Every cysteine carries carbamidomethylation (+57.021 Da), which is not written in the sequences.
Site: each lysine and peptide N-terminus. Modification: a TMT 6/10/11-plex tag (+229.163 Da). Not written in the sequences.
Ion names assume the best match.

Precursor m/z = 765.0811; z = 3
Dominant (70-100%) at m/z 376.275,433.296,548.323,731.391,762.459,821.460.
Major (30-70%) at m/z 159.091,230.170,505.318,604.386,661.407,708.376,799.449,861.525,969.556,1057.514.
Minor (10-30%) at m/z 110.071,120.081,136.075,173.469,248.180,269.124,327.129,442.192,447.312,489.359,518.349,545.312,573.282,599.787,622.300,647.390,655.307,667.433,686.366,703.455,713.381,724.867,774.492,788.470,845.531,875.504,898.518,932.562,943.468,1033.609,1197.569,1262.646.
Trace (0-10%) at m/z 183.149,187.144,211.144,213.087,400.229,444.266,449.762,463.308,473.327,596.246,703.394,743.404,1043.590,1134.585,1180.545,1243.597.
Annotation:
- 376.275: y1
- 505.318: y2
- 604.386: y3
- 703.455: y4
- 774.492: y5
- 845.531: y6
- 708.376: b4
- 821.460: b5
- 1134.585: b8
- 1262.646: b9
- 442.192: int. PSEQ
- 120.081: immonium F
- 159.091: immonium W
- 230.170: cleaved tag
Peptide matches:
1. TTFEIPSEQWAAVVEK (high)
Mods: only the fixed ones
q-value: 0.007
From protein: alcohol dehydrogenase (CTHT_0004620, G0RXX4)
Location: 2-17
Taxon: Chaetomium thermophilum
Order not shown by the fragments: T1-E4, P6-E8

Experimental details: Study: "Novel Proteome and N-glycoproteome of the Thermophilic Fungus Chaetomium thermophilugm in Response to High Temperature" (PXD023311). The sample material stems from Thermochaetoides thermophila. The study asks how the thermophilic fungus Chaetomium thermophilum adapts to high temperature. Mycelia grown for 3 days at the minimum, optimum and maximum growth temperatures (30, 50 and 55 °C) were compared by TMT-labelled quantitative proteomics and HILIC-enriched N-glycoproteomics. Sample details: strain: CGMCC 3.17990; material: mycelium; medium: CCM medium; time: 3 days growth; temperature: 30, 50 and 55 °C mixed in one TMT set; fraction: 2. The proteins were cleaved with trypsin. Tandem mass spectra were obtained on Q Exactive Plus by means of HCD fragmentation.